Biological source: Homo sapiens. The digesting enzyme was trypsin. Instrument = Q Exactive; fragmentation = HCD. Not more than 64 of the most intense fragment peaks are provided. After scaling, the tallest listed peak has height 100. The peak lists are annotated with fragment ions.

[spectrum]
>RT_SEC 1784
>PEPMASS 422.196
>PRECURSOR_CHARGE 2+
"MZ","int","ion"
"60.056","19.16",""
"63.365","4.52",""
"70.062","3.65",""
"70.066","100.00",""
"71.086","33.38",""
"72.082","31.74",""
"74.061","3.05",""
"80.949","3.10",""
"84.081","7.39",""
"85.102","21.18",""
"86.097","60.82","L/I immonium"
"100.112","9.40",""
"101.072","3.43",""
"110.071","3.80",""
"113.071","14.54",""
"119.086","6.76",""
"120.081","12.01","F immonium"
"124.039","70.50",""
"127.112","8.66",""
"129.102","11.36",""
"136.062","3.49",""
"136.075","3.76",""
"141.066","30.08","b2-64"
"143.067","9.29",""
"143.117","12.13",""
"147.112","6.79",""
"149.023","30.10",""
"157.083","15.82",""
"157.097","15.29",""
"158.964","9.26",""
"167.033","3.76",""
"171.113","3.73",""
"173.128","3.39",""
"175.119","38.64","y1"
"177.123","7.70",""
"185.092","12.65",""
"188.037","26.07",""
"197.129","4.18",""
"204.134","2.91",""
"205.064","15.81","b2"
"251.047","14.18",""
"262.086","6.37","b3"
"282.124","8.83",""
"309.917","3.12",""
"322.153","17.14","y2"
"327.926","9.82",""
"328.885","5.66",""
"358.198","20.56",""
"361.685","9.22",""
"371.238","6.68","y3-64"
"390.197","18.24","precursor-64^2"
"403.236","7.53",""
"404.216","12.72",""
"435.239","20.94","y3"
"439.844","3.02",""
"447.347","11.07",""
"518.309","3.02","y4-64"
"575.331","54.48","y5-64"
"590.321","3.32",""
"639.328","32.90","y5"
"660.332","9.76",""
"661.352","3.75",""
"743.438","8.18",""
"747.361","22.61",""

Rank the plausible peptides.
GM(ox)GFLM(ox)R - 0.99

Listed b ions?
b2 and b3.

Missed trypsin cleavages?
No missed sites.

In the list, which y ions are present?
y1, y2, y3 and y5.